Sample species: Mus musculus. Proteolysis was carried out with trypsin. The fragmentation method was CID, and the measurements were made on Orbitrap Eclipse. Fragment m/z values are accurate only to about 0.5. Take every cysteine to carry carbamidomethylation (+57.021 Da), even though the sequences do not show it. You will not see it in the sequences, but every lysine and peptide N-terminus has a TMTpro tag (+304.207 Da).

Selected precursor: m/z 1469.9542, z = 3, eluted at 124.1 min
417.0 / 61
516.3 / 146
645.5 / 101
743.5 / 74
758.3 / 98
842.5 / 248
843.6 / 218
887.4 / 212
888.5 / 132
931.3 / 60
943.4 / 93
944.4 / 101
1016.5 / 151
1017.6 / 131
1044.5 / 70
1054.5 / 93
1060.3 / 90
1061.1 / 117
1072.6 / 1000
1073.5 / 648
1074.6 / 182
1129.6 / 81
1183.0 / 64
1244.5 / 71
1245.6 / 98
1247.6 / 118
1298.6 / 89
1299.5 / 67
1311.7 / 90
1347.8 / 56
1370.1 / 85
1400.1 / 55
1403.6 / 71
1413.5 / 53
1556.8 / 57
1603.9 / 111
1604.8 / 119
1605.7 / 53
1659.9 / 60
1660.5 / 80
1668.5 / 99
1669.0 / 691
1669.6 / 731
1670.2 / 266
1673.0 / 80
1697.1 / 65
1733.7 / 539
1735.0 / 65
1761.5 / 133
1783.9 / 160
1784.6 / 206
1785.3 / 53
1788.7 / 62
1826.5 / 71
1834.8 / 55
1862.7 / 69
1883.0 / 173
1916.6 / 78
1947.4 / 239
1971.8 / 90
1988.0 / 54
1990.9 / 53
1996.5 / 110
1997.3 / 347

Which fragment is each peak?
{"y4": 516.3, "y5 +E": 645.5, "y6 +L": 758.3, "y7 +E": 887.4, "y8 +E": 1016.5, "y9 +L": 1129.6, "y10 +D": 1244.5, "y13 +DDE": 1603.9, "y15++ +EE": 931.3, "y16 +E": 1990.9, "y17++ +E": 1060.3, "y19++ +DE": 1183.0, "y21++ +EE": 1311.7, "y27++": 1669.0, "y29++ +TE": 1783.9, "b3 +YQF": 743.5, "b4 +V": 842.5, "b5 +T": 943.4, "b6 +E": 1072.6, "b8 +PE": 1298.6, "b26++": 1761.5, "b30++": 1996.5, "y27-H2O++": 1659.9, "b6-H2O": 1054.5, "y7 M+1": 888.5, "b6 M+1": 1073.5, "b8 M+1": 1299.5, "y13 M+1": 1604.8}

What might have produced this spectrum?
  YQFVTEPEDEEDEEDEEEEEDDEDLEELEVLER (0.99)